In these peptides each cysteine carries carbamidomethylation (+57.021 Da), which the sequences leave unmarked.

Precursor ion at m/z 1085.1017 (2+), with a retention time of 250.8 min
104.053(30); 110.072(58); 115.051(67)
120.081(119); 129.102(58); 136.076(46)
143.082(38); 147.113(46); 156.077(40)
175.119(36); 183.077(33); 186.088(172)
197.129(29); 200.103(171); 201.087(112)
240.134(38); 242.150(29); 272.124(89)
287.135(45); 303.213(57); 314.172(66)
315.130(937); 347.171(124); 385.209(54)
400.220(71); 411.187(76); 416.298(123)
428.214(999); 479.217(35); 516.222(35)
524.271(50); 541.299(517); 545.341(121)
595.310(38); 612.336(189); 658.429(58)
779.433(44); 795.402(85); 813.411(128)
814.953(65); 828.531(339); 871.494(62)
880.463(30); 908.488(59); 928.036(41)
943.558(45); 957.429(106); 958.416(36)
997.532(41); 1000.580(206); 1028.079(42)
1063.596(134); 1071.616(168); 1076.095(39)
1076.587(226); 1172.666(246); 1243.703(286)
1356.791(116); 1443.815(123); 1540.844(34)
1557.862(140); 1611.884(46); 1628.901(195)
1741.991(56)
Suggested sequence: [+43.0058]-AAELIANSLATAGDGLIELRK [99%]
Modified residues: carbamylation on the N-terminus; Theoretical neutral mass: 2168.1801 Da; Precursor mass error: +4.0 ppm; Bond coverage: 19 of 20; From protein: Prohibitin 1 (PHB1, P35232); Order not fixed by the main ion series: G15-L16
Labelled peaks: {"115.051": "b1", "129.102": "y1-H2O", "147.113": "y1", "183.077": "AE-H2O internal", "186.088": "b2", "201.087": "AE internal", "287.135": "a3", "303.213": "y2", "314.172": "AEL internal", "315.130": "b3", "400.220": "a4", "416.298": "y3", "428.214": "b4", "541.299": "b5", "545.341": "y4", "612.336": "b6", "658.429": "y5", "779.433": "y15++", "795.402": "b8-H2O", "813.411": "b8", "814.953": "y16++", "828.531": "y7", "871.494": "y17++", "908.488": "b9-H2O", "928.036": "y18++", "943.558": "y8", "997.532": "b10", "1000.580": "y9", "1028.079": "y20++", "1071.616": "y10", "1076.095": "precursor-H2O++", "1076.587": "precursor-NH3++", "1172.666": "y11", "1243.703": "y12", "1356.791": "y13", "1443.815": "y14", "1540.844": "y15-NH3", "1557.862": "y15", "1611.884": "y16-NH3", "1628.901": "y16", "1741.991": "y17"}

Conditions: Organism(s): Homo sapiens. Cleaved with trypsin. Fragmentation mode: HCD.